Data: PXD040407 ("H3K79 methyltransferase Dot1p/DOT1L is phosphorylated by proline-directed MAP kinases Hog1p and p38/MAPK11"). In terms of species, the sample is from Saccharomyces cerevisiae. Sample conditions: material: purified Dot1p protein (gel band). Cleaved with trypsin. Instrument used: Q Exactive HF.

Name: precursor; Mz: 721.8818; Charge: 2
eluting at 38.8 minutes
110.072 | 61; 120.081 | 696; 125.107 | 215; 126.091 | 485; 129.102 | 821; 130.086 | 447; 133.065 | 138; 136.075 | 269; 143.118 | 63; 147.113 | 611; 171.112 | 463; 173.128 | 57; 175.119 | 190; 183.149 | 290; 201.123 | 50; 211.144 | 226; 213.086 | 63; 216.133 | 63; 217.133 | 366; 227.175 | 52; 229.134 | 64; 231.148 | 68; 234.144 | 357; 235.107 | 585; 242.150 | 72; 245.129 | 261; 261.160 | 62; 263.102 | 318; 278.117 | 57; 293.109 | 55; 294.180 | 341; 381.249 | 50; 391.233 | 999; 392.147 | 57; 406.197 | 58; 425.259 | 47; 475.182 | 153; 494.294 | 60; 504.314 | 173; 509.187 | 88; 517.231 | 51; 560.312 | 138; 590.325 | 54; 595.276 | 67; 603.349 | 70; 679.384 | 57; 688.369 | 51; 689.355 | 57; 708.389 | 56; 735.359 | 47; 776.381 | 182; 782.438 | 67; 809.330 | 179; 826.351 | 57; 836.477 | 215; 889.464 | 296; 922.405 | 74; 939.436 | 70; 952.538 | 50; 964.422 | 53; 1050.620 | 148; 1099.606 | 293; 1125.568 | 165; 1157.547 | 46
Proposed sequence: [Acetyl]-KFSEYELLPFK (fairly high, 85%)
PTMs: acetylation on the N-terminus
Molecular formula: C71H103N13O19
Bond coverage: 7 of 10
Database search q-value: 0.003
Source protein: Ubiquitin carboxyl-terminal hydrolase 3 (UBP3, Q01477)
Protein positions: 746-756
Organism: Saccharomyces cerevisiae
Annotation:
F immonium	120.081
y(1)-18	129.102
y(1)-17	130.086
Y immonium	136.075
a(1)	143.118
y(1)	147.113
b(1)	171.112
y(2)	294.180
y(3)	391.233
internal-YEL	406.197
y(4)	504.314
internal-SEYE	509.187
b(4)-17	517.231
b(6)-17	809.330
b(6)	826.351
b(7)-17	922.405
b(7)	939.436
y(9)	1125.568